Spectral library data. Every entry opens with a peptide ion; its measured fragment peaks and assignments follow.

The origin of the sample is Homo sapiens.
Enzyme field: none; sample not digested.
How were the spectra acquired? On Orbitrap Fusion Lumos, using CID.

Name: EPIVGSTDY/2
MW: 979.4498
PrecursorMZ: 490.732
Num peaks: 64
151.145 7
161.092 3
165.055 6
178.258 55
178.268 4
182.081 31 y1
189.087 8
262.086 2
269.113 3
284.160 38
294.181 5
297.108 8 y2
302.171 7
340.186 7 b3
368.205 2
393.104 2
393.249 3
396.236 25
398.156 4 y3
410.238 2
410.741 9
411.242 26
415.221 3
415.253 10
419.996 3
420.992 5
421.244 9 b4-H2O
424.735 4
428.279 2
437.190 3
439.255 10 b4
445.276 2
446.194 2
446.289 6
446.326 2
446.694 3
449.109 6
450.196 2
450.700 3
455.363 4
457.102 5
459.202 9
459.258 29
463.717 5
467.730 2
468.206 9
472.269 12
472.722 16
473.265 5
473.337 9
473.374 10
474.128 6
506.188 2
524.198 6 y5-H2O
542.210 11 y5
583.308 6 b6
623.267 3 y6-H2O
641.278 21 y6
678.382 100
684.357 8 b7
763.363 2
781.372 6 b8-H2O
791.466 29
799.383 92 b8
Estimated confidence: high